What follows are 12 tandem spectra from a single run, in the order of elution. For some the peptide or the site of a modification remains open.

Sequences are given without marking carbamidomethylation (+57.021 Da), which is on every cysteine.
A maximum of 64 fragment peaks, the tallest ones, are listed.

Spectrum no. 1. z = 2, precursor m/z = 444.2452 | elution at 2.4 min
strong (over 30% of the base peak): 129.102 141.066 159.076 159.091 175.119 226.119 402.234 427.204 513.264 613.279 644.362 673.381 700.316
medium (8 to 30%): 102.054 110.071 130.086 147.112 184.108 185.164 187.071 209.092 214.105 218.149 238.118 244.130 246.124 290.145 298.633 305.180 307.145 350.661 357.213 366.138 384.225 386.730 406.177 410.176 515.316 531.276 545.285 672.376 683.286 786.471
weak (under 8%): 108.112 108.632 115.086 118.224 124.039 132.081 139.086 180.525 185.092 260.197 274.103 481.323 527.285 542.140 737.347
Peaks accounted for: 147.11: y1 +K | 218.15: y2 +A | 305.18: y3 +S | 402.23: y4 +P | 531.28: y5 +E | 644.36: y6 +I | 386.73: y7^2+ +K | 244.13: b2 +DK | 357.21: b3 +I | 129.10: y1-H2O | 130.09: y1-NH3 | 384.23: y4-H2O | 513.26: y5-H2O | 226.12: b2-H2O | 102.05: immonium E
Potential peptides: {"DKIEPSAK": "very high, 99%"}
Likely co-fragmented peptide: GESWHDR, 2+, precursor 443.69. Ions: 175.12: y1 | 187.07: b2 | 274.10: b3 | 290.15: y2 | 427.20: y3 | 613.28: y4 | 700.32: y5

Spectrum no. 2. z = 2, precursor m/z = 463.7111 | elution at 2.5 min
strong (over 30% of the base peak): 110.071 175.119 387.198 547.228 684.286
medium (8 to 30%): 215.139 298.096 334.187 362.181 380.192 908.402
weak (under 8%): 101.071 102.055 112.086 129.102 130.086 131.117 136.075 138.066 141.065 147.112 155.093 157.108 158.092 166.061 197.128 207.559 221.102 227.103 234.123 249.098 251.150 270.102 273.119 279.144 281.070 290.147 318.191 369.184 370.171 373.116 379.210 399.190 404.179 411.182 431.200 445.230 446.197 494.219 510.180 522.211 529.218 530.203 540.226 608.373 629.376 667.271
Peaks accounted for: 175.12: y1 +R | 290.15: y2 +D | 387.20: y3 +P | 547.23: y4 +C | 684.29: y5 +H | 399.19: y6^2+ +L | 380.19: b3 +ELH | 540.23: b4 +C | 157.11: y1-H2O | 158.09: y1-NH3 | 273.12: y2-NH3 | 369.18: y3-H2O | 370.17: y3-NH3 | 529.22: y4-H2O | 530.20: y4-NH3 | 362.18: b3-H2O | 522.21: b4-H2O | 102.06: a1 | 215.14: a2 | 251.15: internal-LH | 270.10: internal-HC-CO | 298.10: internal-HC | 373.12: internal-CPD | 411.18: internal-LHC | 110.07: immonium H | 112.09: immonium R-NH3
Potential peptides: {"ELHCPDR": "very high, 99%"}

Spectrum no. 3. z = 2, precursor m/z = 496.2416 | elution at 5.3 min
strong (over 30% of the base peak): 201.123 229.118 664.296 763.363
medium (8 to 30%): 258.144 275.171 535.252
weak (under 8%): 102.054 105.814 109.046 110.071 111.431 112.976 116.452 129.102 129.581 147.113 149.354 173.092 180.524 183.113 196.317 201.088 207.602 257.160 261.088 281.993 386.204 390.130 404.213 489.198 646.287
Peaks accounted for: 147.11: y1 +K | 275.17: y2 +Q | 404.21: y3 +E | 535.25: y4 +M | 664.30: y5 +E | 763.36: y6 +V | 229.12: b2 +DL | 129.10: y1-H2O | 257.16: y2-H2O | 258.14: y2-NH3 | 386.20: y3-H2O | 646.29: y5-H2O | 201.12: a2 | 261.09: internal-EM | 390.13: internal-EME | 489.20: internal-VEME | 102.05: immonium E
Potential peptides: {"DLVEMEQK": "very high, 99%"}

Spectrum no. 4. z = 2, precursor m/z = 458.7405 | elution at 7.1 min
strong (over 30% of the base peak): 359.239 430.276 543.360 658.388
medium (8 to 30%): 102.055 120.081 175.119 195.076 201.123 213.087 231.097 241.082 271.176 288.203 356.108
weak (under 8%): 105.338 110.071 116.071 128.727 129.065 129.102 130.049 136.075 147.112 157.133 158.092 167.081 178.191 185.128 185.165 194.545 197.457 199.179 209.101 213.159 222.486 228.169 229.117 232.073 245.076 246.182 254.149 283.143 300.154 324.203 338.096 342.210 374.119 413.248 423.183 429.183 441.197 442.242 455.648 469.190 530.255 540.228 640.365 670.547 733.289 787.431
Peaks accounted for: 175.12: y1 +R | 288.20: y2 +L | 359.24: y3 +A | 430.28: y4 +A | 543.36: y5 +L | 658.39: y6 +D | 787.43: y7 +E | 374.12: b3 +EED | 158.09: y1-NH3 | 271.18: y2-NH3 | 342.21: y3-NH3 | 413.25: y4-NH3 | 241.08: b2-H2O | 356.11: b3-H2O | 469.19: b4-H2O | 540.23: b5-H2O | 102.06: a1 | 231.10: a2 | 157.13: internal-LA-CO | 185.13: internal-LA | 201.12: internal-DL-CO | 229.12: internal-DL | 245.08: internal-ED | 300.15: internal-DLA
Potential peptides: {"EEDLAALR": "very high, 99%"}

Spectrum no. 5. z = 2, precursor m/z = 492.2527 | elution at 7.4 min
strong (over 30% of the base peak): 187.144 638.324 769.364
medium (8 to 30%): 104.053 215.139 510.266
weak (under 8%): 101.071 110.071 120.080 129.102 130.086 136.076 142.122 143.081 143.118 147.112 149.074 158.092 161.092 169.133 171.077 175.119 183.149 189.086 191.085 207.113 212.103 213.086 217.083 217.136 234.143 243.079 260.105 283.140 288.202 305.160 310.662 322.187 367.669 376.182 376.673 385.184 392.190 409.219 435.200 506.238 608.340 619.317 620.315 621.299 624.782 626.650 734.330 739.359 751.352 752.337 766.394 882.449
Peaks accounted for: 175.12: y1 +R | 322.19: y2 +F | 409.22: y3 +S | 510.27: y4 +T | 638.32: y5 +Q | 769.36: y6 +M | 385.18: y6^2+ | 882.45: y7 +L | 215.14: b2 +TL | 158.09: y1-NH3 | 305.16: y2-NH3 | 392.19: y3-NH3 | 620.32: y5-H2O | 621.30: y5-NH3 | 310.66: y5-H2O^2+ | 751.35: y6-H2O | 752.34: y6-NH3 | 376.18: y6-H2O^2+ | 376.67: y6-NH3^2+ | 187.14: a2 | 161.09: internal-TS-CO | 171.08: internal-TS-H2O | 189.09: internal-TS | 260.11: internal-MQ | 101.07: immonium Q | 104.05: immonium M | 120.08: immonium F
Potential peptides: {"TLMQTSFR": "very high, 99%"}

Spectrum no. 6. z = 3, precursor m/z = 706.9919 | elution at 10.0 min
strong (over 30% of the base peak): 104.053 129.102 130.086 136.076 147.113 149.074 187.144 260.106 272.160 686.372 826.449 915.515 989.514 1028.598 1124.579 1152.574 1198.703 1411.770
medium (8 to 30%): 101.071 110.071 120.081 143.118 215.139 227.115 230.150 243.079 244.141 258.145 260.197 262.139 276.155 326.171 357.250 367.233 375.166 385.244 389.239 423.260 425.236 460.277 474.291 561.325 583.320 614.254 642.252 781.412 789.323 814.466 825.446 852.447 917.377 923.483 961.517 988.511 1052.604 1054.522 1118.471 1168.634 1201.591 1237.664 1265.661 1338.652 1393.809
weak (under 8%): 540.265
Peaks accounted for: 147.11: y1 +K | 276.16: y2 +E | 389.24: y3 +I | 460.28: y4 +A | 561.33: y5 +T | 781.41: y7 +GY | 852.45: y8 +A | 923.48: y9 +A | 1054.52: y10 +M | 1201.59: y11 +F | 1338.65: y12 +H | 260.11: b2 +MQ | 129.10: y1-H2O | 130.09: y1-NH3 | 258.15: y2-H2O | 272.16: y5-H2O^2+ | 243.08: b2-NH3 | 101.07: immonium Q | 104.05: immonium M | 110.07: immonium H | 120.08: immonium F | 136.08: immonium Y
Potential peptides: {"MQQYTEHFMAAGYTAIEK": "very high, 99%"}
Likely co-fragmented peptide: TIGILTKPDLVDK, 2+, precursor 706.92. Ions: 215.14: b2 | 262.14: y2 | 385.24: b4 | 474.29: y4 | 686.37: y6 | 814.47: y7 | 915.52: y8 | 1028.60: y9 | 1198.70: y11

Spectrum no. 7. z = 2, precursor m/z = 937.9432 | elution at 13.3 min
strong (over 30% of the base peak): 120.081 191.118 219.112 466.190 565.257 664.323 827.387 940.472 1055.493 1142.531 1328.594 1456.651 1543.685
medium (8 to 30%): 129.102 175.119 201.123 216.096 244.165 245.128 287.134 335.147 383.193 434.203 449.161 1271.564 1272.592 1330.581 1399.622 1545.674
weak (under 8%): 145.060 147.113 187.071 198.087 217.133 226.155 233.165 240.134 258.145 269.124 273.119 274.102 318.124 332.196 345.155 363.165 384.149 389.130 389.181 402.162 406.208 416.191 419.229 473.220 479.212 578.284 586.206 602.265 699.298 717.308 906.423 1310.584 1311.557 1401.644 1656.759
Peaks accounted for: 175.12: y1 +R | 335.15: y2 +C | 466.19: y3 +M | 565.26: y4 +V | 664.32: y5 +V | 827.39: y6 +Y | 940.47: y7 +I | 1055.49: y8 +D | 1142.53: y9 +S | 1271.56: y10 +E | 1328.59: y11 +G | 1399.62: y12 +A | 1456.65: y13 +G | 1543.69: y14 +S | 1656.76: y15 +I | 219.11: b2 +AF | 332.20: b3 +I | 419.23: b4 +S | 318.12: y2-NH3 | 449.16: y3-NH3 | 1310.58: y11-H2O | 1311.56: y11-NH3 | 191.12: a2 | 145.06: internal-SG | 187.07: internal-GE | 198.09: internal-SGA-H2O | 201.12: internal-IS | 216.10: internal-SGA | 240.13: internal-ISG-H2O | 258.15: internal-ISG | 273.12: internal-SGAG | 274.10: internal-GES | 389.13: internal-GESD | 479.21: internal-SDIY | 120.08: immonium F
Potential peptides: {"AFISGAGESDIYVVMCR": "very high, 99%"}

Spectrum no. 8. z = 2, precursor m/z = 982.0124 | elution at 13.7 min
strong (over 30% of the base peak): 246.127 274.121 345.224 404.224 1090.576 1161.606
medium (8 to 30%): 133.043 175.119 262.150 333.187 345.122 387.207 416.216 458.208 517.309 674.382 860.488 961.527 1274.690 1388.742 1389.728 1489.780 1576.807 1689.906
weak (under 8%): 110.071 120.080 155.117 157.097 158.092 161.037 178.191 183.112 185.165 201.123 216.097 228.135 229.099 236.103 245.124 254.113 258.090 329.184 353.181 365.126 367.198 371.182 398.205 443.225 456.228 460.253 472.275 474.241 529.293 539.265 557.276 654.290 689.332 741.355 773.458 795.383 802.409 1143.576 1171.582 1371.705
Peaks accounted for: 175.12: y1 +R | 345.22: y3 +GI | 460.25: y4 +D | 674.38: y6 +TI | 773.46: y7 +V | 860.49: y8 +S | 961.53: y9 +T | 1090.58: y10 +E | 1161.61: y11 +A | 1274.69: y12 +I | 1388.74: y13 +N | 1489.78: y14 +T | 1576.81: y15 +S | 1689.91: y16 +L | 274.12: b2 +CI | 387.21: b3 +L | 474.24: b4 +S | 689.33: b6 +TN | 802.41: b7 +I | 158.09: y1-NH3 | 443.23: y4-NH3 | 1371.71: y13-NH3 | 456.23: b4-H2O | 557.28: b5-H2O | 133.04: a1 | 246.13: a2 | 183.11: internal-LS-H2O | 201.12: internal-LS | 216.10: internal-TN | 228.14: internal-NI | 329.18: internal-TNI | 416.22: internal-LSTN
Potential peptides: {"CILSTNIAETSVTIDGIR": "very high, 99%"}

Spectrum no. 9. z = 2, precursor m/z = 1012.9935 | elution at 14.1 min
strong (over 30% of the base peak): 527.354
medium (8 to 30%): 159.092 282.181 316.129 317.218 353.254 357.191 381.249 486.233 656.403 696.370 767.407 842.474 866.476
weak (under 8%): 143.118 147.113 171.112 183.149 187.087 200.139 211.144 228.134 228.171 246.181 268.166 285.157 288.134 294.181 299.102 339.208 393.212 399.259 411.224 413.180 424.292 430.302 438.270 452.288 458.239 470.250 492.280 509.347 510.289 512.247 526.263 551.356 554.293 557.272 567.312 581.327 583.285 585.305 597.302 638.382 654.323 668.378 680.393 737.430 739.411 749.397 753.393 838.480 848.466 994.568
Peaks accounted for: 147.11: y1 +K | 470.25: y3 +HW | 228.13: b2 +NL | 285.16: b3 +G | 200.14: a2 | 159.09: immonium W
Potential peptides: {"NLGWQIDDSVQDALHWK": "low, 45%"}

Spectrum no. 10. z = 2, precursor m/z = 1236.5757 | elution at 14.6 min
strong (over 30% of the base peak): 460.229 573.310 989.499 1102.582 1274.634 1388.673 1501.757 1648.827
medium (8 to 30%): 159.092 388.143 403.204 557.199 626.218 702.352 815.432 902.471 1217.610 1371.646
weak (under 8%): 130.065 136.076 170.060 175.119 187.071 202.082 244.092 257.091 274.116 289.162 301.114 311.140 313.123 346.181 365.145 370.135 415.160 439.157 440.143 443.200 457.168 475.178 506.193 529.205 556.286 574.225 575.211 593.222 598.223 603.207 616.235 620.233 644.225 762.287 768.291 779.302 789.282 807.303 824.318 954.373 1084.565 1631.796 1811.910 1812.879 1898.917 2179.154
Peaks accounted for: 175.12: y1 +R | 289.16: y3 +GG | 346.18: y4 +G | 403.20: y5 +G | 460.23: y6 +G | 573.31: y7 +L | 702.35: y8 +E | 815.43: y9 +L | 902.47: y10 +S | 989.50: y11 +S | 1102.58: y12 +I | 1217.61: y13 +D | 1274.63: y14 +G | 1388.67: y15 +N | 1501.76: y16 +I | 1648.83: y17 +F | 1898.92: y19 +SY | 274.12: b2 +WS | 574.23: b5 +GEN | 824.32: b7 +SY | 443.20: y6-NH3 | 556.29: y7-NH3 | 1084.57: y12-H2O | 1371.65: y15-NH3 | 1631.80: y17-NH3 | 557.20: b5-NH3 | 644.23: b6-NH3 | 187.07: internal-GE | 202.08: internal-NS | 244.09: internal-EN | 301.11: internal-GEN | 311.14: internal-YF | 365.15: internal-NSY | 388.14: internal-SGEN | 136.08: immonium Y | 159.09: immonium W
Potential peptides: {"WSGENSYFINGDISSLELGGGGGR": "very high, 99%"}

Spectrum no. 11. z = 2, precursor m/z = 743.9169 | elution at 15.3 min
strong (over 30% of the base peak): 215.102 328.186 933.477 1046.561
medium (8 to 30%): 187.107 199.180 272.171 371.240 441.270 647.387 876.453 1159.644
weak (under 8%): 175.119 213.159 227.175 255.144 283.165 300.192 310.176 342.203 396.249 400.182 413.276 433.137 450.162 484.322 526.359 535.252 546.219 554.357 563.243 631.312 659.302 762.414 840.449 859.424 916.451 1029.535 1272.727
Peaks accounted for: 175.12: y1 +R | 272.17: y2 +P | 371.24: y3 +V | 484.32: y4 +I | 647.39: y5 +Y | 762.41: y6 +D | 876.45: y7 +N | 933.48: y8 +G | 1046.56: y9 +L | 1159.64: y10 +L | 1272.73: y11 +L | 215.10: b2 +DV | 328.19: b3 +L | 441.27: b4 +L | 554.36: b5 +L | 840.45: b8 +GND | 255.14: y2-NH3 | 859.42: y7-NH3 | 916.45: y8-NH3 | 1029.54: y9-NH3 | 310.18: b3-H2O | 187.11: a2 | 300.19: a3 | 413.28: a4 | 526.36: a5 | 199.18: internal-LL-CO | 213.16: internal-VL | 227.18: internal-LL | 400.18: internal-LGND | 450.16: internal-GNDY
Potential peptides: {"DVLLLGNDYIVPR": "very high, 99%"}

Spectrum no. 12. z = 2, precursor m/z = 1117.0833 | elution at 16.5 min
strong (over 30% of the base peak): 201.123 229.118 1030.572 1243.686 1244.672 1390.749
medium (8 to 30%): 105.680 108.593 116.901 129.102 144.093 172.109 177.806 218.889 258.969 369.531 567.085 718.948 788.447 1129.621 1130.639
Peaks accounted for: 788.45: y6 | 1030.57: y8 +EL | 1243.69: y10 +NV | 1390.75: y11 +F | 229.12: b2 +DI | 201.12: a2
Potential peptides: {"DILDEEKFNVELIVQCIR": "high, 90%"}

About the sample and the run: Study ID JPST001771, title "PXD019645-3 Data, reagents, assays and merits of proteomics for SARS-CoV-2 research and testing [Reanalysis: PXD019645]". Conditions of this sample: material: cells. The proteins underwent trypsin digestion. Instrument | Orbitrap Fusion Lumos.